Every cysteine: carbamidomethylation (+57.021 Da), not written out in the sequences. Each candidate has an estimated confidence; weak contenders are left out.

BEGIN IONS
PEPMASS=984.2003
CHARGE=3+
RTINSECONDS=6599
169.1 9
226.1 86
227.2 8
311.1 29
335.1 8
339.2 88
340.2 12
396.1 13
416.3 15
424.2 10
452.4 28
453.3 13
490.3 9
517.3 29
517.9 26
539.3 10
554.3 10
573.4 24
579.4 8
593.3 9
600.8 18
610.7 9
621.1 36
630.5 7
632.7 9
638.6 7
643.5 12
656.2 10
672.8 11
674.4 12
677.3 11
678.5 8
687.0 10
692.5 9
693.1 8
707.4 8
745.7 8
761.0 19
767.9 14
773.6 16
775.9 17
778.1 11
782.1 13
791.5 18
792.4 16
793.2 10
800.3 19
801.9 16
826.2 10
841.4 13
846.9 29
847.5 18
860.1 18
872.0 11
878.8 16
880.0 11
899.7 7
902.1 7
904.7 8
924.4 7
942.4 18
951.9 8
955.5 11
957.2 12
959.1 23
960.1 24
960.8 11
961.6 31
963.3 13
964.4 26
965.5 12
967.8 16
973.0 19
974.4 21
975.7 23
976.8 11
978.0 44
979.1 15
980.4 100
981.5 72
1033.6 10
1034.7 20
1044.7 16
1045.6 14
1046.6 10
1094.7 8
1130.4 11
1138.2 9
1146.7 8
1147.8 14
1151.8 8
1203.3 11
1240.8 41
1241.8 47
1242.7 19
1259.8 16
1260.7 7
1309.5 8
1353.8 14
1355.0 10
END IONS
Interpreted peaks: b12-H2O 1241.8, y12 1240.8, y12²⁺ 621.1, b12-H2O isotope 1242.7, b8 791.5, y10 1044.7, y4 416.3, y13 1353.8, y21²⁺ 1130.4, y13 isotope 1355.0, b10 1033.6, b7 692.5, b11 1146.7, b12²⁺ 630.5
Peptide call: TM(+15.99)GADVTVIELLPQILPVEDAEIAGLAR (90%)
Elemental formula: C130H220N32O43S; Precursor error: +2.0 ppm; Bond coverage: 9 of 27; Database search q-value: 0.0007; Neutral mass: 2949.579 Da; Residues the ladder does not order: T1-T7, I9-E10, P13-I15, P17-V18, E19-A24, G25-R28

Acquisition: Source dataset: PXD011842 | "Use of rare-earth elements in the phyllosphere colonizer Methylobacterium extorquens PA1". The sample comes from Methylorubrum extorquens PA1. Sample details: strain: PA1; material: bacterial cells; setting: in planta (Arabidopsis thaliana phyllosphere). Digested with trypsin. The peptide ions were fragmented by HCD; the mass spectrometer was Orbitrap Fusion. Fragments were measured at unit resolution, so match them within 0.5 m/z.